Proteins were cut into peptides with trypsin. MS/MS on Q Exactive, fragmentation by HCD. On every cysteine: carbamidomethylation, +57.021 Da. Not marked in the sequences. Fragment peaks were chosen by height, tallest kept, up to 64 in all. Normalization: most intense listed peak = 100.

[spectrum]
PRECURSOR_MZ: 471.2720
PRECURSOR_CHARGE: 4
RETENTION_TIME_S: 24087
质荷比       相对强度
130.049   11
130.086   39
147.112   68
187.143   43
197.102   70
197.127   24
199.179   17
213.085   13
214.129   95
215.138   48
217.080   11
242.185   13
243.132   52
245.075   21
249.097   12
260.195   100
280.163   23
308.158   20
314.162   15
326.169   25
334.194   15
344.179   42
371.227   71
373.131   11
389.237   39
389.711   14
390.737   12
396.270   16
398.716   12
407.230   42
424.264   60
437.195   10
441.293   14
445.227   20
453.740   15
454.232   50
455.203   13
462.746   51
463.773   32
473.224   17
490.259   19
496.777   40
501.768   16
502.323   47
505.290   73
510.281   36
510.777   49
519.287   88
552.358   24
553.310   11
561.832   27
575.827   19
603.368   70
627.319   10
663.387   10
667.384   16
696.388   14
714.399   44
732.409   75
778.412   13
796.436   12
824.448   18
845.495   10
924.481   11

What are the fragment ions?
147.112 y1
260.195 y2
389.237 y3
502.323 y4
603.368 y5
732.409 y6
845.495 y7
214.129 b2
424.264 b4
552.358 b5
667.384 b6
334.194 b6++
398.716 b7++
924.481 b8
462.746 b8++
519.287 b9++
575.827 b10++
130.086 y1-NH3
242.185 y2-H2O
371.227 y3-H2O
714.399 y6-H2O
197.102 b2-NH3
778.412 b7-H2O
389.711 b7-H2O++
453.740 b8-H2O++
454.232 b8-NH3++
510.281 b9-H2O++
510.777 b9-NH3++
396.270 a4
187.143 int. TL-CO
197.127 int. TL-H2O
215.138 int. TL
217.080 int. DE-CO
243.132 int. LE
245.075 int. DE
326.169 int. LET-H2O
344.179 int. LET
373.131 int. DEQ
473.224 int. ETLE

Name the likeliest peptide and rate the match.
#1 GRPLKDEQLLETLEIK 99%

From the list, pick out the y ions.
y1, y2, y3, y4, y5, y6 and y7.

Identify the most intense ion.
m/z: 260.195 | Ion: y2 | Description: the last 2 residues (IK), charge 1+

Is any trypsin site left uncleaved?
1, C-terminal to K5.

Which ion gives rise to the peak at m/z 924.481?
m/z 924.481 is identified as b8, representing the first 8 residues (GRPLKDEQ), charge 1+.